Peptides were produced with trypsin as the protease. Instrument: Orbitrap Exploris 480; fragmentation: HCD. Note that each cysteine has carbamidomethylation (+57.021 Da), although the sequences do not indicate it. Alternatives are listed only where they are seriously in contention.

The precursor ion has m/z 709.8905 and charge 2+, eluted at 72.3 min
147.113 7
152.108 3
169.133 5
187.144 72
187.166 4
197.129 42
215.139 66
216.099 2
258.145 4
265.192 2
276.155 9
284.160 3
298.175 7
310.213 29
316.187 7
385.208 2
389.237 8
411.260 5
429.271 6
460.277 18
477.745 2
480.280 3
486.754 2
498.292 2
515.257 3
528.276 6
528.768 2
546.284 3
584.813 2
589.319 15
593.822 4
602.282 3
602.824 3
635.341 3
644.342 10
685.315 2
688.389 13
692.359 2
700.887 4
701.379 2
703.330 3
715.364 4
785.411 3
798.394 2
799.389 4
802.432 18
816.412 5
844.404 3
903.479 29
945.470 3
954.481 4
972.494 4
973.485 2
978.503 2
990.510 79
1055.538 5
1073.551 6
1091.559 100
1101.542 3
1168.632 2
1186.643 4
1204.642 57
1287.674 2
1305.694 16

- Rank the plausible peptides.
  * ITLTSTNVEALEK [99%]

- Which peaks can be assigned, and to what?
  y10 (1091.56), y9 (990.51), a2 (187.14), b2 (215.14), y11 (1204.64), b2-H2O (197.13), y8 (903.48), b3-H2O (310.21), y4 (460.28), y7 (802.43), y12 (1305.69), y5 (589.32), y6 (688.39), y12-H2O^2 (644.34), y2 (276.16), y3 (389.24), TLT internal (316.19), TLT-H2O internal (298.18), y1 (147.11), b4 (429.27), y10-H2O (1073.55), b4-H2O (411.26), y11-H2O (1186.64), y11-H2O^2 (593.82), y2-H2O (258.15), y9-H2O (972.49), precursor-H2O^2 (700.89), y10^2 (546.28), y11^2 (602.82), y7-NH3 (785.41), y9-H2O^2 (486.75), precursor-NH3^2 (701.38), y9-NH3 (973.49), y12-H2O (1287.67), TN internal (216.10), b5-H2O (498.29)

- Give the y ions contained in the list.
  y1, y2, y3, y4, y5, y6, y7, y8, y9, y10, y11 and y12.